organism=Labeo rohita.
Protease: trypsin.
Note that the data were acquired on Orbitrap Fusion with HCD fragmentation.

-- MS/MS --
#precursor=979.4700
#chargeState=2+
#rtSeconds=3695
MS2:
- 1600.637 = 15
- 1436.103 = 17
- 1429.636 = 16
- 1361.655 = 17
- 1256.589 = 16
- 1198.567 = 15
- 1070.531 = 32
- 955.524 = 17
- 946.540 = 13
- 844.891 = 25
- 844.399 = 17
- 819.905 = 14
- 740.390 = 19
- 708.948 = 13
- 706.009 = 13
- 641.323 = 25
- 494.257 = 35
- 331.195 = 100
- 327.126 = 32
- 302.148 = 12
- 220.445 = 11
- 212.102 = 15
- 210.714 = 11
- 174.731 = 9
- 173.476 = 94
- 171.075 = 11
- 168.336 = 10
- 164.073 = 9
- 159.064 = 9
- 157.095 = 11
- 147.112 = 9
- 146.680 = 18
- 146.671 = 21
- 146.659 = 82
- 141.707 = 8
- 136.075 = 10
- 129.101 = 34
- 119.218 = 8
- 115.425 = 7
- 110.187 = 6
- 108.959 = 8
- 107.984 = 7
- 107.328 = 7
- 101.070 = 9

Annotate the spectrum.
y1 (147.112), y3 (331.195), y4 (494.257), y5 (641.323), y6 (740.390), y9 (1070.531), y11 (1361.655), y14^2+ (844.399), b2 (157.095), a2 (129.101), internal PND (327.126), Imm-Q (101.070), Imm-Y (136.075)

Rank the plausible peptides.
GVNPNDYQTTQVFYPSK [99%]

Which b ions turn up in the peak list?
b2.